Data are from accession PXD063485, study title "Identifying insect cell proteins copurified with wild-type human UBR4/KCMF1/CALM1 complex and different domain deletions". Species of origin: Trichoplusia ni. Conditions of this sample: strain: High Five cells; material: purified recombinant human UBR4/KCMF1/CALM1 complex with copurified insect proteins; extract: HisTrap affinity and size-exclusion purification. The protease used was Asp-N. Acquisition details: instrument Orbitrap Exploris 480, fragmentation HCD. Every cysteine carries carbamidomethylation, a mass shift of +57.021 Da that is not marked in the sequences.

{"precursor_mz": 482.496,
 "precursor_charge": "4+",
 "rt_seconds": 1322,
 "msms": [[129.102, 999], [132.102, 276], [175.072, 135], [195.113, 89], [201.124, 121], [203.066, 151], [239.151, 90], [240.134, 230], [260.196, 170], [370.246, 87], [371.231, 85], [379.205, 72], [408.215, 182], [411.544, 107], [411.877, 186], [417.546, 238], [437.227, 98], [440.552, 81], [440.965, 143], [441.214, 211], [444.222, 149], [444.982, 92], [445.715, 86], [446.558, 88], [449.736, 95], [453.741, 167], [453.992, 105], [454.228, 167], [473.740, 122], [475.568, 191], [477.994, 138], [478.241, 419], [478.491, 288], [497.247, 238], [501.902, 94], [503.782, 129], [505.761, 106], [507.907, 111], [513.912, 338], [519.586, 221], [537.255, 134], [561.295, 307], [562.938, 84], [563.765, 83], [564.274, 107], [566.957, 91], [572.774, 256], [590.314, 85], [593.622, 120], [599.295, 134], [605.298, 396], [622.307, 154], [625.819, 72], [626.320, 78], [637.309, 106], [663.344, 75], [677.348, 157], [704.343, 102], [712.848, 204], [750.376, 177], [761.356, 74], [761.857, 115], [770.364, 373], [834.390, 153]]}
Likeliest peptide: DIRHDRAEKESSDQKL
Confidence: firm, 99%
Modified residues: none
Elemental formula: C78H131N27O30
Calculated mass: 1925.9555 Da
Intensity explained: 47%
Cleavages seen: 11 of 15
Species: Trichoplusia ni
Observed mass: 1925.955 Da
Assigned peaks:
y1	132.102
y2	260.196
y5	590.314
y6	677.348
y14^3+	566.957
y15^4+	453.741
b5	637.309
b8^2+	497.247
b9^2+	561.295
b10^2+	625.819
b10^3+	417.546
b11^3+	446.558
b12^2+	712.848
b12^3+	475.568
b13^2+	770.364
b13^3+	513.912
b14^2+	834.390
b15^3+	599.295
y3-18	370.246
y3-17	371.231
b12-17^2+	704.343
b13-18^2+	761.356
b13-17^2+	761.857
a2	201.124
precursor-18^4+	477.994
precursor-17^4+	478.241
y15^4+ 13C	453.992
precursor-17^4+ 13C	478.491
b10^2+ 13C	626.320